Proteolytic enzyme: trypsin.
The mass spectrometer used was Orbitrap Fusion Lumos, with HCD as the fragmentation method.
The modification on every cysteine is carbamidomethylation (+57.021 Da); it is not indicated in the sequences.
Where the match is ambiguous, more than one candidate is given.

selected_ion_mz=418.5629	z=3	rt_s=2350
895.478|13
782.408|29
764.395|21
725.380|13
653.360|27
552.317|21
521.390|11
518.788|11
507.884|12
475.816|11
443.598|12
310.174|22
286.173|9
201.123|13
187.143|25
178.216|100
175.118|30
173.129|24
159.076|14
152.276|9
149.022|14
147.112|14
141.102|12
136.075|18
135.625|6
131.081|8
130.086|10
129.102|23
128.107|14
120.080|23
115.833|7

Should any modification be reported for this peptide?
Yes, specifically a diglycine remnant of ubiquitin on K8.

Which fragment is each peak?
m/z 147.112: y1 +K
m/z 310.174: y2 +Y
m/z 552.317: y3 +K(+114.04)
m/z 653.360: y4 +T
m/z 782.408: y5 +E
m/z 895.478: y6 +L
m/z 201.123: b2 +VT
m/z 129.102: y1-H2O
m/z 130.086: y1-NH3
m/z 764.395: y5-H2O
m/z 173.129: a2
m/z 136.075: imm Y

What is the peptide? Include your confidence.
  VTGTLETK(+114.04)YK [99%]

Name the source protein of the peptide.
Non-selective voltage-gated ion channel VDAC2 (VDAC2, P45880), residues 65 to 74.

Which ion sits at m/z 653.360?
Identity of m/z 653.360: y4 - the last 4 residues (TKYK), charge 1+.

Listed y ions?
y1, y2, y3, y4, y5 and y6.